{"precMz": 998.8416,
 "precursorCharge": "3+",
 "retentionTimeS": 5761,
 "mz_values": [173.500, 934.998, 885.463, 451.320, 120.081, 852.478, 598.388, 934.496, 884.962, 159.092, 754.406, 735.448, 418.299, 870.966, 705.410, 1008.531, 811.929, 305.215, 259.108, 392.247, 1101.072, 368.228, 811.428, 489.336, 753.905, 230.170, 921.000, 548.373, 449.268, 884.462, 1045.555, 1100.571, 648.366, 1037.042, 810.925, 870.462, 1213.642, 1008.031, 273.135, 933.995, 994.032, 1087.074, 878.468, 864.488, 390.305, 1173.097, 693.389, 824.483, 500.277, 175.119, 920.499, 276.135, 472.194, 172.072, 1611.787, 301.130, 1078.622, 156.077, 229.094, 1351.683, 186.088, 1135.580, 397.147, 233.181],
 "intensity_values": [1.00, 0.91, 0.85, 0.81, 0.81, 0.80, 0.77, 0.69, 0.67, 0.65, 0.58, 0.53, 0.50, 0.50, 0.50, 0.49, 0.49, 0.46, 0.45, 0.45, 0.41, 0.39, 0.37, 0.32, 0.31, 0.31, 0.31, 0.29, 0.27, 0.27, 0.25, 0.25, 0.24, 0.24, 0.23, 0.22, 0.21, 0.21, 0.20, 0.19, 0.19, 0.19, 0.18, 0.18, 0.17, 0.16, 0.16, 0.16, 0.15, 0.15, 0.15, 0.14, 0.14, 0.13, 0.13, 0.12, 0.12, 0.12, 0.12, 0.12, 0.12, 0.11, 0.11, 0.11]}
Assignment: (tmtpro)-LASEFFVDGLDSDESTLEHFK(tmtpro)
ID confidence: 0.99
Modified residues: a TMTpro tag on the N-terminus and a TMTpro tag on K21
Molecular formula: C123[13C]14H206N26[15N]4O44
Protein: Coiled-coil domain-containing protein 32 (Ccdc32, Q561K4)
Location: 120-140
Taxon: Rattus norvegicus
Order not fixed by the main ion series: S3-E4, F6-D8, G9-L10, D11-S15, T16-L17
Peak annotations:
y1	451.320
y2	598.388
y3	735.448
y3^2	368.228
y4	864.488
y6	1078.622
y11	1611.787
b1	418.299
b2	489.336
b4	705.410
b5	852.478
b8	1213.642
a1	390.305
a3	548.373
a5	824.483
immonium F	120.081
intact tag	305.215

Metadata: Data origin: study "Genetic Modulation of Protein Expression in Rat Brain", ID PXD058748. The specimen is from Rattus norvegicus. Experimental condition: material: whole brain. The protease used was trypsin. Measured on Orbitrap Fusion (HCD).